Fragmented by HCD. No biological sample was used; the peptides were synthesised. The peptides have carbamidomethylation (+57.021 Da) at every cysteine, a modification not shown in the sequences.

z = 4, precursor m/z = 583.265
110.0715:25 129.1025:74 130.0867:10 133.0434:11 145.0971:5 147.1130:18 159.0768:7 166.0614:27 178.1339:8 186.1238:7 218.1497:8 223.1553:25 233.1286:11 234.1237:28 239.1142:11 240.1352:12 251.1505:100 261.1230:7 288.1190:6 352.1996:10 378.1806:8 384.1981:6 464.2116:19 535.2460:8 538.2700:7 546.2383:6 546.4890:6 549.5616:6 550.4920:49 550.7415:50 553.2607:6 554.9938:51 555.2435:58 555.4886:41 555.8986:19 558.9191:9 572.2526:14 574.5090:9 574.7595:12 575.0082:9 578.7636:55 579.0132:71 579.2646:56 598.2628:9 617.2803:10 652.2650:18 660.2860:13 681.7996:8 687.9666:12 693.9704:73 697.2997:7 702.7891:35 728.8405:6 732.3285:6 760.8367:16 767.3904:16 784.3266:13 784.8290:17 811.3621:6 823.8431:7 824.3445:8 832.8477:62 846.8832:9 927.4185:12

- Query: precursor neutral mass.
  2329.031 Da, which is the difference m/z − 1.00728 multiplied by 4.

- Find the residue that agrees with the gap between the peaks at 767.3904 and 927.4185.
  For a gap of 160.0281, the match is cysteine (C) with carbamidomethylation, with residue mass 160.0306.

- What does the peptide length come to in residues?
  20 residues.

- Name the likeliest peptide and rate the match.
  LHTGEKPYTCSECGKGFCAK 99%

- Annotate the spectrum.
  251.1505: b2
129.1025: y1-H2O
693.9704: y18 3+
579.0132: p-NH3 4+
832.8477: y14 2+
555.2435: y19 4+ isotope
579.2646: p-NH3 4+ isotope
578.7636: p-H2O 4+
554.9938: y19 4+
702.7891: y12 2+
223.1553: a2
110.0715: imm H
464.2116: y8 2+
652.2650: y11 2+
147.1130: y1
784.8290: y13 2+ isotope
767.3904: y7
572.2526: y10 2+
784.3266: y13 2+
660.2860: y17 3+
927.4185: y8
239.1142: int HT
233.1286: int PY-CO
133.0434: imm C(cam)
130.0867: y1-NH3
352.1996: b3
598.2628: y15 3+
378.1806: y3
824.3445: y14-NH3 2+
218.1497: y2
538.2700: b5
159.0768: int TG
186.1238: int GK
261.1230: int PY
823.8431: y14-H2O 2+
288.1190: int TGE
384.1981: y7 2+